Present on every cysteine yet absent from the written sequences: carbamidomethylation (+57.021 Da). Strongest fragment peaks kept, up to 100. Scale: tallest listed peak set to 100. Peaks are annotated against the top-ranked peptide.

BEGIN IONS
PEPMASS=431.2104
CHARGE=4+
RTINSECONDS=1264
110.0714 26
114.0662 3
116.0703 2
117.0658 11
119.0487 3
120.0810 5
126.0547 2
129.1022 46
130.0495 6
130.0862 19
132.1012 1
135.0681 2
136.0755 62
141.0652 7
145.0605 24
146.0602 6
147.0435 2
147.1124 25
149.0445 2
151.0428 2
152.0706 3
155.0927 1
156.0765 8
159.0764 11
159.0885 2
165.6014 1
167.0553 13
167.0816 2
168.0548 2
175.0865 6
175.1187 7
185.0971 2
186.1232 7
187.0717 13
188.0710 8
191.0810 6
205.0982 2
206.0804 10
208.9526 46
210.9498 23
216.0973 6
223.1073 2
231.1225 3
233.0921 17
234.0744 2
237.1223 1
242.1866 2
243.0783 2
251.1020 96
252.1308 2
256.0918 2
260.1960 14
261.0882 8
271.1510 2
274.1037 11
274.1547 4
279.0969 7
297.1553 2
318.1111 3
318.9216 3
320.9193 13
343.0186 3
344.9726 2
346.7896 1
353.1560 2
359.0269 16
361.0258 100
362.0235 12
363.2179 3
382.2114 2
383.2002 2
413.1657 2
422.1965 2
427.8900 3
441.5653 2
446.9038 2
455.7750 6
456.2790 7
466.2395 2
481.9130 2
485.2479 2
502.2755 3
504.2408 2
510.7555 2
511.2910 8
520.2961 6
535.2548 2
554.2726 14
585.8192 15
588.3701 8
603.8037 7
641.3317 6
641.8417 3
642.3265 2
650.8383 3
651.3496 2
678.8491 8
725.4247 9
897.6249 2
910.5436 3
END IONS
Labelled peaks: 147.1124 is y1 | 260.1960 is y2 | 588.3701 is y5 | 725.4247 is y6 | 363.2179 is y6^2 | 910.5436 is y8 | 455.7750 is y8^2 | 520.2961 is y9^2 | 585.8192 is y10^2 | 678.8491 is y12^2 | 481.9130 is y13^3 | 279.0969 is b2 | 129.1022 is y1-18 | 130.0862 is y1-17 | 242.1866 is y2-18 | 511.2910 is y9-18^2 | 641.3317 is y11-18^2 | 261.0882 is b2-18 | 251.1020 is a2 | 256.0918 is int SGE-18 | 274.1037 is int SGE | 318.1111 is int GEM | 353.1560 is int HSQ | 466.2395 is int HSQI | 110.0714 is imm H | 136.0755 is imm Y | 456.2790 is y8^2+i
Proposed sequence: DYSGEMEGKHSQILK (0.99)
Mods: none | Formula: C73H116N20O26S | Monoisotopic mass: 1720.8090 Da | Error: +2.0 ppm | Share of listed intensity explained: 45% | Bond coverage: 9 of 14 | Precursor neutral mass: 1720.812 Da | Order not fixed by the main ion series: D1-Y2, G4-E5, G8-K9, S11-I13

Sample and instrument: Material from Homo sapiens was analysed. Sample details: material: urine; clinical group: healthy; extract: protein fraction (ultrafiltration retentate, digested); fraction: fraction 7-9; method: LC-MS/MS, Q Exactive. Frag. method: HCD.